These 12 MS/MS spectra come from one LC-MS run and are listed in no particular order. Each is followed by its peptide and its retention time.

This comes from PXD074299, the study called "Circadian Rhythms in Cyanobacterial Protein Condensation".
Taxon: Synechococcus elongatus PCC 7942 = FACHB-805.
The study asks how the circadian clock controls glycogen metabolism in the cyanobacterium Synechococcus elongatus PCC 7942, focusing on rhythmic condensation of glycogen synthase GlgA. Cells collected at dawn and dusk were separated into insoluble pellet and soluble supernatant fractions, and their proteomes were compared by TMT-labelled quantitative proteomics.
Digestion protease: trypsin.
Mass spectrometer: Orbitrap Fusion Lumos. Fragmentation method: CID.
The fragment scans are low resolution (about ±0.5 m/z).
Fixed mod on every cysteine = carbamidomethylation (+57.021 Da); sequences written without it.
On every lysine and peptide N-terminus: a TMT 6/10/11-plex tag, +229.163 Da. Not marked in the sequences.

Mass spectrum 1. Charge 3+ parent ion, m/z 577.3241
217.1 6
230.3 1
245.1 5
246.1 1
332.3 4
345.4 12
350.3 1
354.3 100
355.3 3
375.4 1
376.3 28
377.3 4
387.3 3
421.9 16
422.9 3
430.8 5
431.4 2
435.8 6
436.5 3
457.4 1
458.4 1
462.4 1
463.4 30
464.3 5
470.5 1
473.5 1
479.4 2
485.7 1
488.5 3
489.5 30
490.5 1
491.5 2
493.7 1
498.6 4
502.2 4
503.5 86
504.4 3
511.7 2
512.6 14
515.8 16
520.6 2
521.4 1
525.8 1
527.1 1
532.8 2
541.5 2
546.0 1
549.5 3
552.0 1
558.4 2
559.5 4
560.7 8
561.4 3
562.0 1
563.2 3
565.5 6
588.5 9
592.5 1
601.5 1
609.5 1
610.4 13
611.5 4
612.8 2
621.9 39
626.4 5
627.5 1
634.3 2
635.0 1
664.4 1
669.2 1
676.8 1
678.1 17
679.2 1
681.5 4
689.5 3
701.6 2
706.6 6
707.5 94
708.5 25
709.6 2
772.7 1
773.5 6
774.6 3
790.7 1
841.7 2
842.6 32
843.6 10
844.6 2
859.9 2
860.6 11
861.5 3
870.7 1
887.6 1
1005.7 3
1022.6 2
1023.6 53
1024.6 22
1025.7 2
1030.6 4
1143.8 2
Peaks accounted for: 376.3 [y1]; 463.4 [y2]; 610.4 [y3]; 707.5 [y4]; 354.3 [y4++]; 435.8 [y5++]; 588.5 [y8++]; 345.4 [b1]; 626.4 [b4]; 773.5 [b5]; 387.3 [b5++]; 860.6 [b6]; 430.8 [b6++]; 1023.6 [b7]; 512.6 [b7++]; 678.1 [b10++]; 689.5 [y4-H2O]; 842.6 [b6-H2O]; 421.9 [b6-H2O++]; 503.5 [b7-H2O++]; 377.3 [y1 isotope]; 464.3 [y2 isotope]; 611.5 [y3 isotope]; 627.5 [b4 isotope]; 708.5 [y4 isotope]; 774.6 [b5 isotope]; 843.6 [b6-H2O isotope]; 861.5 [b6 isotope]; 1024.6 [b7 isotope]
Match: DLPAFSYPFSK (confidence 0.99)
RT (min): 84.8

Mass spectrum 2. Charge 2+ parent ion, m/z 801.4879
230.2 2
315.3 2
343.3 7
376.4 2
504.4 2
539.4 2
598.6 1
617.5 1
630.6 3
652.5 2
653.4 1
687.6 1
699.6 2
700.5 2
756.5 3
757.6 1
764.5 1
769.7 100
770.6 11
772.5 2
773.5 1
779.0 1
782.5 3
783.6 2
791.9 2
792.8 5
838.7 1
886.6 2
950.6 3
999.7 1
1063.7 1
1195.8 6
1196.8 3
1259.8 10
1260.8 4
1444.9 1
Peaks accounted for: 376.4 [y1]; 504.4 [y2]; 617.5 [y3]; 764.5 [y4]; 950.6 [y6]; 1259.8 [y9]; 630.6 [y9++]; 343.3 [b1]; 539.4 [b3]; 652.5 [b4]; 315.3 [a1]; 792.8 [prec-H2O++]; 653.4 [b4 isotope]; 1260.8 [y9 isotope]
Match: LPVLGEM(+15.99)IQK (confidence 0.99)
RT (min): 76.3

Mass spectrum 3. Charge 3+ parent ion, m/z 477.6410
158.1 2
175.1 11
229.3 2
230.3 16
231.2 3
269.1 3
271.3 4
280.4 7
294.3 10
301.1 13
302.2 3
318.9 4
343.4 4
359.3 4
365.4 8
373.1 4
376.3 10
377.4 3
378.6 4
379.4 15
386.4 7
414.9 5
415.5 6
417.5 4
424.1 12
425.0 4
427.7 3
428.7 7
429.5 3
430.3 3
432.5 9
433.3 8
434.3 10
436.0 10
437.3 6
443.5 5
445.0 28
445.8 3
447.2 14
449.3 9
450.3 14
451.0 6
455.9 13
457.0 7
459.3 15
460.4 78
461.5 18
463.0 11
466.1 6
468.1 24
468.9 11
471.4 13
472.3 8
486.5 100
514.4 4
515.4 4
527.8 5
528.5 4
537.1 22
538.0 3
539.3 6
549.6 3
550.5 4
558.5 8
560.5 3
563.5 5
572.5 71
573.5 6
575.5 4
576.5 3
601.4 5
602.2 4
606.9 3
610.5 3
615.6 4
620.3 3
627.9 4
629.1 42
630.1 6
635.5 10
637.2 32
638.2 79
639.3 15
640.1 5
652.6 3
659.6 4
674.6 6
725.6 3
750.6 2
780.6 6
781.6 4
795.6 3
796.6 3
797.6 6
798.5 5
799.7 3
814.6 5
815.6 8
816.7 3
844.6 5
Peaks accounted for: 175.1 [y1]; 359.3 [y3]; 460.4 [y4]; 294.3 [b1++]; 379.4 [b3++]; 486.5 [b5++]; 537.1 [b6++]; 572.5 [b7++]; 629.1 [b8++]; 461.5 [y4 isotope]
Match: KGLVDTALR (confidence 0.99)
RT (min): 63.5

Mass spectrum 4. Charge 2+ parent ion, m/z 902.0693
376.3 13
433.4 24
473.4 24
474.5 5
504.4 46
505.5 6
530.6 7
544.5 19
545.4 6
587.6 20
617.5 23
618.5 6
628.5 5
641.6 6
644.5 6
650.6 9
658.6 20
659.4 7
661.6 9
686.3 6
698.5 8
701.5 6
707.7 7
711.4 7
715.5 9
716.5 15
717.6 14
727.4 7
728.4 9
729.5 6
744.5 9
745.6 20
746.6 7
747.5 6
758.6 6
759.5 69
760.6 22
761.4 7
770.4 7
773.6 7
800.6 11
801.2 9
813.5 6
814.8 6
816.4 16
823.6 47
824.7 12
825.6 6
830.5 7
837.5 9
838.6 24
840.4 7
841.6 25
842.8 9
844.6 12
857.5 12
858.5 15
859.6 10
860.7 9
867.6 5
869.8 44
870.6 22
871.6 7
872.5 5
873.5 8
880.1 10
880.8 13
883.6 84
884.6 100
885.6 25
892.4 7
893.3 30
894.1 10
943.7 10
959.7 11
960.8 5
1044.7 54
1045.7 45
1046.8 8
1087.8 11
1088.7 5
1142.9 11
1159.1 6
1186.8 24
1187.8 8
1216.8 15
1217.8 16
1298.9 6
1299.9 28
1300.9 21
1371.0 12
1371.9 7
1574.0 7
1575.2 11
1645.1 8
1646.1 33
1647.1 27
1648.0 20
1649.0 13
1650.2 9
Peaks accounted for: 376.3 [y1]; 433.4 [y2]; 504.4 [y3]; 617.5 [y4]; 716.5 [y5]; 844.6 [y6]; 943.7 [y7]; 1044.7 [y8]; 1216.8 [y10]; 587.6 [b1]; 644.5 [b2]; 759.5 [b3]; 959.7 [b5]; 1087.8 [b6]; 544.5 [b6++]; 1186.8 [b7]; 1299.9 [b8]; 650.6 [b8++]; 1371.0 [b9]; 698.5 [y5-H2O]; 893.3 [prec-H2O++]; 505.5 [y3 isotope]; 618.5 [y4 isotope]; 760.6 [b3 isotope]; 960.8 [b5 isotope]; 1045.7 [y8 isotope]; 1088.7 [b6 isotope]; 1187.8 [b7 isotope]; 1300.9 [b8 isotope]; 1371.9 [b9 isotope]
Match: KGDTVQVIAGK (confidence 0.99)
RT (min): 62.7

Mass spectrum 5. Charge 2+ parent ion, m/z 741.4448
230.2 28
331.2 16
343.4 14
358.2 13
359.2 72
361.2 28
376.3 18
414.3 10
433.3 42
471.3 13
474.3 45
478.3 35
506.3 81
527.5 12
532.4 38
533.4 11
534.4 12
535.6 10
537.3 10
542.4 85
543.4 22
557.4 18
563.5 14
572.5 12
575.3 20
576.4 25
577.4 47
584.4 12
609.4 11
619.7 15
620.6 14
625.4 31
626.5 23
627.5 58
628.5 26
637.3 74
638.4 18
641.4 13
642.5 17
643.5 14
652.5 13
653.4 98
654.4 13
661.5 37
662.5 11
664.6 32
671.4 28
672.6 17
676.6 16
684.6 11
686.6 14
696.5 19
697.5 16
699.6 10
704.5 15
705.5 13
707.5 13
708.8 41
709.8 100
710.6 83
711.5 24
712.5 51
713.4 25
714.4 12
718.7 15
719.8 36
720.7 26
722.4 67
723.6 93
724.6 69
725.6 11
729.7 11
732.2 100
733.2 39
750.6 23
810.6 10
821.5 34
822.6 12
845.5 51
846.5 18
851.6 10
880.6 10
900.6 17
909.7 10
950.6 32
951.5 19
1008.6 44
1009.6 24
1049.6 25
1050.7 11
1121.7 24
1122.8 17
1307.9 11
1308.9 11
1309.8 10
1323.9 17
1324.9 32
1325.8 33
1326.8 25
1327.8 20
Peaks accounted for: 376.3 [y1]; 433.3 [y2]; 532.4 [y3]; 661.5 [y4]; 331.2 [y4++]; 845.5 [y6]; 1008.6 [y7]; 1121.7 [y8]; 361.2 [b1]; 474.3 [b2]; 637.3 [b3]; 750.6 [b4]; 821.5 [b5]; 950.6 [b6]; 1049.6 [b7]; 358.2 [y1-H2O]; 609.4 [a3]; 732.2 [prec-H2O++]; 533.4 [y3 isotope]; 638.4 [b3 isotope]; 662.5 [y4 isotope]; 822.6 [b5 isotope]; 846.5 [y6 isotope]; 951.5 [b6 isotope]; 1009.6 [y7 isotope]; 1050.7 [b7 isotope]; 1122.8 [y8 isotope]
Match: MLYLAEVGK (confidence 0.99)
RT (min): 82.0

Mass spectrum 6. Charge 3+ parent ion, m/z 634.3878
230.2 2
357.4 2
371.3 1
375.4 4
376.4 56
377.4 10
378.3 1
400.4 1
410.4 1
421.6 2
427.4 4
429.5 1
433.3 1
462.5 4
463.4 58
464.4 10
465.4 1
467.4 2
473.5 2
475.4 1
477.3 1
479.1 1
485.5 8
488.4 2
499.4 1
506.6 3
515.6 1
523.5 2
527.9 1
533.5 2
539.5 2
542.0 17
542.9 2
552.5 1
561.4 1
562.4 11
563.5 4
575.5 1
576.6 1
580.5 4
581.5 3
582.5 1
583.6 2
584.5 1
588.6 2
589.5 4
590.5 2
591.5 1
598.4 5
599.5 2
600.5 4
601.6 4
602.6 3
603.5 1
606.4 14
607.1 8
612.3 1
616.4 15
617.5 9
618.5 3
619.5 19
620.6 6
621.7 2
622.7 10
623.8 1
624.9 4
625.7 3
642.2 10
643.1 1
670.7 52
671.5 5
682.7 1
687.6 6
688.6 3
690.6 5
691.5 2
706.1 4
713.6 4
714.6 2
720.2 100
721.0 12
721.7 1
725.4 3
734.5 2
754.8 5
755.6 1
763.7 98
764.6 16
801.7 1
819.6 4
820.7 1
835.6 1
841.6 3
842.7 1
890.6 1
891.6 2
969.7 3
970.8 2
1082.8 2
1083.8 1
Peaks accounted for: 376.4 [y1]; 463.4 [y2]; 562.4 [y3]; 619.5 [y4]; 690.6 [y5]; 819.6 [y6]; 600.5 [b4]; 713.6 [b5]; 841.6 [b6]; 969.7 [b7]; 485.5 [b7++]; 1082.8 [b8]; 542.0 [b8++]; 606.4 [b9++]; 642.2 [b10++]; 670.7 [b11++]; 720.2 [b12++]; 763.7 [b13++]; 377.4 [y1 isotope]; 464.4 [y2 isotope]; 563.5 [y3 isotope]; 620.6 [y4 isotope]; 691.5 [y5 isotope]; 714.6 [b5 isotope]; 820.7 [y6 isotope]; 842.7 [b6 isotope]; 970.8 [b7 isotope]; 1083.8 [b8 isotope]
Match: VASLLQQIEAGVSK (confidence 0.99)
RT (min): 94.6

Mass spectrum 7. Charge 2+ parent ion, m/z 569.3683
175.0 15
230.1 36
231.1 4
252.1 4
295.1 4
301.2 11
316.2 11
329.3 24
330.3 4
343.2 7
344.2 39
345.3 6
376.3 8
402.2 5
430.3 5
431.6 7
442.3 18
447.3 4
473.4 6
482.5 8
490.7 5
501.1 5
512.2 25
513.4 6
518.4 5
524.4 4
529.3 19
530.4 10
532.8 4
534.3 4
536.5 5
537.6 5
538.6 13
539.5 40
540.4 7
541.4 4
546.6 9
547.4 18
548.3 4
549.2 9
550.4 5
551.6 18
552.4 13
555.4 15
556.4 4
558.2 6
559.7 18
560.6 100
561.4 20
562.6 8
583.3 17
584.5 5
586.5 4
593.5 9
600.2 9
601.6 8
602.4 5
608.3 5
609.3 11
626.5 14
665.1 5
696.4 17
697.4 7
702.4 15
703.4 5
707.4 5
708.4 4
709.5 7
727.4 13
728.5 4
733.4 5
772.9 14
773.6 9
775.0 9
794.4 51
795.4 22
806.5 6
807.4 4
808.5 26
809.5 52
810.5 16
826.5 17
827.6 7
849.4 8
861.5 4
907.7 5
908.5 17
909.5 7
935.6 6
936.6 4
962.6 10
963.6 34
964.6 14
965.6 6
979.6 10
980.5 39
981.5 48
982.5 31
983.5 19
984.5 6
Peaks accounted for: 175.0 [y1]; 512.2 [y4]; 583.3 [y5]; 696.4 [y6]; 809.5 [y7]; 329.3 [b1]; 442.3 [b2]; 555.4 [b3]; 626.5 [b4]; 727.4 [b5]; 826.5 [b6]; 963.6 [b7]; 295.1 [y2-NH3]; 709.5 [b5-H2O]; 808.5 [b6-H2O]; 301.2 [a1]; 935.6 [a7]; 560.6 [prec-H2O++]; 513.4 [y4 isotope]; 556.4 [b3 isotope]; 584.5 [y5 isotope]; 697.4 [y6 isotope]; 728.5 [b5 isotope]; 810.5 [y7 isotope]; 827.6 [b6 isotope]; 964.6 [b7 isotope]
Match: VLLATVHR (confidence 0.99)
RT (min): 63.5

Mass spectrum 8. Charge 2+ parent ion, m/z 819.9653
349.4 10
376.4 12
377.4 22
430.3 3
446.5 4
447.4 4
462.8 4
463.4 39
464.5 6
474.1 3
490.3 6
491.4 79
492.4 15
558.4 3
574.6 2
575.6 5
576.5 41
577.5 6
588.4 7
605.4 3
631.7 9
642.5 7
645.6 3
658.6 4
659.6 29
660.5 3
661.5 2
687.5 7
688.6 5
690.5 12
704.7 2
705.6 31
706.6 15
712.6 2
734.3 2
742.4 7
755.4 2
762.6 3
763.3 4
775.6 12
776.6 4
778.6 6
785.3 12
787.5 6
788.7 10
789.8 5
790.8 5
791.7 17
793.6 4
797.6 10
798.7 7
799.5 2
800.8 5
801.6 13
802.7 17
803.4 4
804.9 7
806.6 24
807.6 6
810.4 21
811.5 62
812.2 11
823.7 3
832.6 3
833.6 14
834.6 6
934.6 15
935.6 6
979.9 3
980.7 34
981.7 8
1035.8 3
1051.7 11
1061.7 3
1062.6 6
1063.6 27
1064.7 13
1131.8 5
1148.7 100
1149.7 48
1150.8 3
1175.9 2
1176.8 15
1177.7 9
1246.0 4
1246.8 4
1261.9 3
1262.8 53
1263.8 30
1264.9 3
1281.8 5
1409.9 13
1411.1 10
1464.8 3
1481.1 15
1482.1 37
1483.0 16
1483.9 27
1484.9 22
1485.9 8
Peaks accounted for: 376.4 [y1]; 576.5 [y3]; 705.6 [y4]; 833.6 [y5]; 980.7 [y6]; 1051.7 [y7]; 1148.7 [y8]; 1262.8 [y9]; 377.4 [b1]; 491.4 [b2]; 588.4 [b3]; 659.6 [b4]; 806.6 [b5]; 934.6 [b6]; 1063.6 [b7]; 1176.8 [b8]; 446.5 [y2-NH3]; 558.4 [y3-H2O]; 687.5 [y4-H2O]; 1131.8 [y8-NH3]; 642.5 [b4-NH3]; 1246.8 [b9-NH3]; 349.4 [a1]; 778.6 [a5]; 463.4 [y2 or a2]; 492.4 [b2 isotope]; 577.5 [y3 isotope]; 660.5 [b4 isotope]; 706.6 [y4 isotope]; 807.6 [b5 isotope]; 834.6 [y5 isotope]; 935.6 [b6 isotope]; 981.7 [y6 isotope]; 1064.7 [b7 isotope]; 1149.7 [y8 isotope]; 1177.7 [b8 isotope]
Match: FNPAFQELSK (confidence 0.99)
RT (min): 76.0

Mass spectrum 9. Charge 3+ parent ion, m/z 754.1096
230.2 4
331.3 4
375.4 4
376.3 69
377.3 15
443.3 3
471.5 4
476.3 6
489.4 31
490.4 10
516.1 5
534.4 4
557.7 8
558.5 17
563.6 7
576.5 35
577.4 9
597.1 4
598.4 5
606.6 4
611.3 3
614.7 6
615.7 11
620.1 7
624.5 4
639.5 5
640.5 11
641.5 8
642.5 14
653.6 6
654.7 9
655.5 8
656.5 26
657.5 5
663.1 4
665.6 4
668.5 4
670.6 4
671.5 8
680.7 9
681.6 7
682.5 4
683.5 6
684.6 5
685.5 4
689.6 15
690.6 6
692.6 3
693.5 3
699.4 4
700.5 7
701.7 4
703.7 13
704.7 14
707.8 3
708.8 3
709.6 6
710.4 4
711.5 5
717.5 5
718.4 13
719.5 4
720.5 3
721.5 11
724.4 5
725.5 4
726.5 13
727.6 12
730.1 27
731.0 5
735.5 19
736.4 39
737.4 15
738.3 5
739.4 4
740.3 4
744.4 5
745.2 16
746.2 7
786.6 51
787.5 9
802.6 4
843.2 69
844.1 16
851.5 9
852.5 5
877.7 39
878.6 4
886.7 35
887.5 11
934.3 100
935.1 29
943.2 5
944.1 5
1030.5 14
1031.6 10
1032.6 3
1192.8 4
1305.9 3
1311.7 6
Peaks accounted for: 376.3 [y1]; 489.4 [y2]; 576.5 [y3]; 689.6 [y4]; 802.6 [y5]; 1030.5 [b7]; 1311.7 [b10]; 656.5 [b10++]; 730.1 [b11++]; 786.6 [b12++]; 843.2 [b13++]; 886.7 [b14++]; 671.5 [y4-H2O]; 642.5 [y10-H2O++]; 877.7 [b14-H2O++]; 934.3 [b15-H2O++]; 558.5 [y8-H2O++ or y3-H2O]; 490.4 [y2 isotope]; 577.4 [y3 isotope]; 690.6 [y4 isotope]; 1031.6 [b7 isotope]
Match: FQNDPQAPAIFILSLK (confidence 0.99)
RT (min): 97.3

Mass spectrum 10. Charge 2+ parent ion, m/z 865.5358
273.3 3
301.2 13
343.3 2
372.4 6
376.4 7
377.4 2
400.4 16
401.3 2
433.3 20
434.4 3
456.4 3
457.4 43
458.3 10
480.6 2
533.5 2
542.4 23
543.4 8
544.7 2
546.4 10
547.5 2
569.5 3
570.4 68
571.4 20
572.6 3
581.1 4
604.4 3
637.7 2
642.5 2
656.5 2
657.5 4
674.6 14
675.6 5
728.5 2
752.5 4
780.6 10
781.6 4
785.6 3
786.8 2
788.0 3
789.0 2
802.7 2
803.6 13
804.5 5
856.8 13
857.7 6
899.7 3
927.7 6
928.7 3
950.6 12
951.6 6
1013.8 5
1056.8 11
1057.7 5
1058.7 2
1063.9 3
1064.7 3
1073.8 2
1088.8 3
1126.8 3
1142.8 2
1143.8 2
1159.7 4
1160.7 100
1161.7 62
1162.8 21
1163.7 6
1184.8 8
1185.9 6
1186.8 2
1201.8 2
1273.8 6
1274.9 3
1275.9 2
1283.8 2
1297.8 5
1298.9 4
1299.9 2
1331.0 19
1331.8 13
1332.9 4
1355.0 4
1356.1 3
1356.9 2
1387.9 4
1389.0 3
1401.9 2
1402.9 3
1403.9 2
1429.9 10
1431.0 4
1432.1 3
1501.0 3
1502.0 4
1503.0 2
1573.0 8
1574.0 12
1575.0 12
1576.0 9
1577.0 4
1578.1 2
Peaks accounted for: 376.4 [y1]; 433.3 [y2]; 546.4 [y3]; 674.6 [y4]; 803.6 [y5]; 950.6 [y6]; 1160.7 [y8]; 581.1 [y8++]; 1273.8 [y9]; 1331.0 [y10]; 1429.9 [y11]; 301.2 [b1]; 400.4 [b2]; 457.4 [b3]; 570.4 [b4]; 780.6 [b6]; 927.7 [b7]; 1056.8 [b8]; 1184.8 [b9]; 1297.8 [b10]; 1355.0 [b11]; 656.5 [y4-H2O]; 657.5 [y4-NH3]; 1142.8 [y8-H2O]; 273.3 [a1]; 372.4 [a2]; 542.4 [a4]; 899.7 [a7]; 856.8 [prec-H2O++]; 377.4 [y1 isotope]; 401.3 [b2 isotope]; 434.4 [y2 isotope]; 458.3 [b3 isotope]; 547.5 [y3 isotope]; 571.4 [b4 isotope]; 675.6 [y4 isotope]; 781.6 [b6 isotope]; 804.5 [y5 isotope]; 928.7 [b7 isotope]; 951.6 [y6 isotope]; 1057.7 [b8 isotope]; 1161.7 [y8 isotope]; 1185.9 [b9 isotope]; 1274.9 [y9 isotope]; 1298.9 [b10 isotope]; 1331.8 [y10 isotope]; 1356.1 [b11 isotope]; 1431.0 [y11 isotope]
Match: AVGLPLFEQIGK (confidence 0.99)
RT (min): 88.8

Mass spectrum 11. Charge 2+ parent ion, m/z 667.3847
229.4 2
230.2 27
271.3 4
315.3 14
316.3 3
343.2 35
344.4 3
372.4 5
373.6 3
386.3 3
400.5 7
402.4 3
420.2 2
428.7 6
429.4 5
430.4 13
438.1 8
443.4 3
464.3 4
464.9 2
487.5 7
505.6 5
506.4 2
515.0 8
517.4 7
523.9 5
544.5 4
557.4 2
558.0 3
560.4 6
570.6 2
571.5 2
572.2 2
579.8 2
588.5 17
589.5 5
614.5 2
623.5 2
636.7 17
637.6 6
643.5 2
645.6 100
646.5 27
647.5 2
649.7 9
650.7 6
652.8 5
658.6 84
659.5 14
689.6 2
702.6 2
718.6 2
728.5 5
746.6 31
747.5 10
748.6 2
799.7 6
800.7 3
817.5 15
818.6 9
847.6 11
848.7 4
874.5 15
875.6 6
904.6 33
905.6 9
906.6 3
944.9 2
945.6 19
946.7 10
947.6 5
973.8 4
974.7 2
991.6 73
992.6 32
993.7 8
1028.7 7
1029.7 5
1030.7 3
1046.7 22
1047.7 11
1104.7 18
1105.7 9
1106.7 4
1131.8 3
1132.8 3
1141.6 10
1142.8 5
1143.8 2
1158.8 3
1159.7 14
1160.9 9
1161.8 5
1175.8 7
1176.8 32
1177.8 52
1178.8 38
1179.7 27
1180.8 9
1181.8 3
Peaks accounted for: 517.4 [y5]; 689.6 [y7]; 847.6 [y9]; 904.6 [y10]; 991.6 [y11]; 343.2 [b1]; 430.4 [b2]; 487.5 [b3]; 645.6 [b5]; 817.5 [b7]; 874.5 [b8]; 945.6 [b9]; 1046.7 [b10]; 1159.7 [b11]; 271.3 [y2-NH3]; 372.4 [y3-NH3]; 443.4 [y4-NH3]; 1028.7 [b10-H2O]; 1141.6 [b11-H2O]; 315.3 [a1]; 402.4 [a2]; 560.4 [a4]; 718.6 [a6]; 588.5 [b4 or y6]; 746.6 [y8 or b6]; 658.6 [prec-H2O++]; 646.5 [b5 isotope]; 818.6 [b7 isotope]; 848.7 [y9 isotope]; 875.6 [b8 isotope]; 905.6 [y10 isotope]; 946.7 [b9 isotope]; 992.6 [y11 isotope]; 1029.7 [b10-H2O isotope]; 1047.7 [b10 isotope]; 1142.8 [b11-H2O isotope]; 1160.9 [b11 isotope]
Match: LSGTGTAGATLR (confidence 0.99)
RT (min): 59.7

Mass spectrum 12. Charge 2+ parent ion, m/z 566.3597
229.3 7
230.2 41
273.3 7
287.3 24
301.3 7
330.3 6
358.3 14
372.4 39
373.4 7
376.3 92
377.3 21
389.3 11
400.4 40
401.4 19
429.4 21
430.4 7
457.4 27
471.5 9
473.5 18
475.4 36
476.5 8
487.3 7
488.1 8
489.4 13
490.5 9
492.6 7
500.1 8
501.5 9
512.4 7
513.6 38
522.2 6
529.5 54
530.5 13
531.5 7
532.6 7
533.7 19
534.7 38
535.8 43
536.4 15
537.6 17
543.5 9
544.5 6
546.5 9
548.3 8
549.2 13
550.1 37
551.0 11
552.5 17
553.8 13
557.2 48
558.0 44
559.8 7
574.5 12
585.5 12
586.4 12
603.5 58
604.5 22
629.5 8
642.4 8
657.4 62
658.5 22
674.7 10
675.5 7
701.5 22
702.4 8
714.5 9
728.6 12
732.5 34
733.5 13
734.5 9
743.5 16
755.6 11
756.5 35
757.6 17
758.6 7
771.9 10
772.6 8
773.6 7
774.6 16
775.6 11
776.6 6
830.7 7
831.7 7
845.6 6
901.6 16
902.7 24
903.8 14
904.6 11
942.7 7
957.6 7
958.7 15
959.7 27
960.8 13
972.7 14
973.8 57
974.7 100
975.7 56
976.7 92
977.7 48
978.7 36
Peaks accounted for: 376.3 [y1]; 489.4 [y2]; 774.6 [y5]; 845.6 [y6]; 287.3 [b1]; 358.3 [b2]; 457.4 [b3]; 756.5 [b6]; 471.5 [y2-H2O]; 543.5 [y3-NH3]; 330.3 [a2]; 429.4 [a3]; 557.2 [prec-H2O++]; 377.3 [y1 isotope]; 757.6 [b6 isotope]
Match: GAVDAIK (confidence 0.90)
RT (min): 58.9